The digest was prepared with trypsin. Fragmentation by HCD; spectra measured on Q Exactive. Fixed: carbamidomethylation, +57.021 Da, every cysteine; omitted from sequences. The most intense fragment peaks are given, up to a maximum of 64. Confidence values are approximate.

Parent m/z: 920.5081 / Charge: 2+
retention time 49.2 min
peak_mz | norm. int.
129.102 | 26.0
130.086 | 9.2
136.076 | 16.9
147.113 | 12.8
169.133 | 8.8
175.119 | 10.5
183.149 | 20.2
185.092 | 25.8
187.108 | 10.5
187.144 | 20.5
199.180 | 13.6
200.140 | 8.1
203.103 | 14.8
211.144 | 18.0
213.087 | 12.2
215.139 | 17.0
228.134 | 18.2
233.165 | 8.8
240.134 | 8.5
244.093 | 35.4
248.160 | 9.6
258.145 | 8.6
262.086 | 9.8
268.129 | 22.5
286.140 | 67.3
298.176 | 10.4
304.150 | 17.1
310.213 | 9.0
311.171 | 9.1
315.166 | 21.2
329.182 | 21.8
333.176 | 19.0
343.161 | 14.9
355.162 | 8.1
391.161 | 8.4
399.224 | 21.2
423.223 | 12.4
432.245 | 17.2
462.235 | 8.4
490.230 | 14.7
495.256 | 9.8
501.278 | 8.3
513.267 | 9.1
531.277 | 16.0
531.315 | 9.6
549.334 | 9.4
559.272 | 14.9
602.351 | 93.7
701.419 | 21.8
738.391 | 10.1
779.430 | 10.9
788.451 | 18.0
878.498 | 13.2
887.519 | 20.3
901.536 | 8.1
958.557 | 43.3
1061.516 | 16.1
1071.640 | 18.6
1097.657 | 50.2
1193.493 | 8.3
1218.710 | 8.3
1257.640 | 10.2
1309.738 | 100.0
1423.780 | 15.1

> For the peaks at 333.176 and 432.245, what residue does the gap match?
A difference of 99.069 is observed; it matches valine (V), residue mass 99.068.

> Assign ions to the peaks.
147.11,y1 +K
333.18,y3 +GE
432.25,y4 +V
531.32,y5 +V
602.35,y6 +A
701.42,y7 +V
887.52,y9 +SV
1097.66,y11 +PI
549.33,y11(2+)
1309.74,y13 +PD
1423.78,y14 +N
203.10,b2 +TT
304.15,b3 +T
531.28,b5 +LN
129.10,y1-H2O
130.09,y1-NH3
258.15,y2-H2O
315.17,y3-H2O
185.09,b2-H2O
286.14,b3-H2O
399.22,b4-H2O
513.27,b5-H2O
183.15,internal PI-CO
187.11,internal SV
187.14,internal TL-CO
200.14,internal LN-CO
211.14,internal PI
213.09,internal PD
215.14,internal TL
228.13,internal LN
298.18,internal PIS
311.17,internal TLN-H2O
329.18,internal TLN
423.22,internal PDPI

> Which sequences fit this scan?
TTTLNPDPISVVAVVGEK - firm

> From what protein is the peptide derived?
Aspartokinase (DNK57_07100, A0A842YNK9, Methanothermobacter thermautotrophicus), residues 260 to 277; number of other genes with the same peptide: 1.

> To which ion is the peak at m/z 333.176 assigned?
m/z 333.176 is y3: the last 3 residues (GEK), charge 1+.

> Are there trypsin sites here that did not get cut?
Count: 0.

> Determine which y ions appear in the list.
y1, y3, y4, y5, y6, y7, y9, y11, y13 and y14.